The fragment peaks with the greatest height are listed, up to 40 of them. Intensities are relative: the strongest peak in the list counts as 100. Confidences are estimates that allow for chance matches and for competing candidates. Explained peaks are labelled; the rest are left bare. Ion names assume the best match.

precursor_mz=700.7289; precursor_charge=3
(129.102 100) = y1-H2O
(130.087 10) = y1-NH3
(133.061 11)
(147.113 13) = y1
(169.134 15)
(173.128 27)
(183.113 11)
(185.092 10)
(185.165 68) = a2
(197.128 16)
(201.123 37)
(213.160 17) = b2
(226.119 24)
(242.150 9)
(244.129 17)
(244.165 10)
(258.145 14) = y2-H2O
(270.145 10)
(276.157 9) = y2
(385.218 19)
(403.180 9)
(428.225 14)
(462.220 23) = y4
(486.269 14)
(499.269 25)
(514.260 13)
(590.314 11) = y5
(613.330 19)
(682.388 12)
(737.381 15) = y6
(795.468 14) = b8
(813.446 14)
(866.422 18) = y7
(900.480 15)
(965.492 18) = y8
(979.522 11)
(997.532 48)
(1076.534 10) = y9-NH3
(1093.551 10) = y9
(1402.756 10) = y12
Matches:
* VIDKGGKPVIQVEFKGEEK (secure)
Formula: C95H158N24O29; Calculated mass: 2099.1627 Da; Mass error: +1.1 ppm; Observed mass: 2099.165 Da; Residues whose order the peaks leave open: V1-I2, D3-K7, V9-I10, G16-E17

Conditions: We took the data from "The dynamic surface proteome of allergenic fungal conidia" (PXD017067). The protein sample was treated with trypsin for digestion. Source instrument: Q Exactive.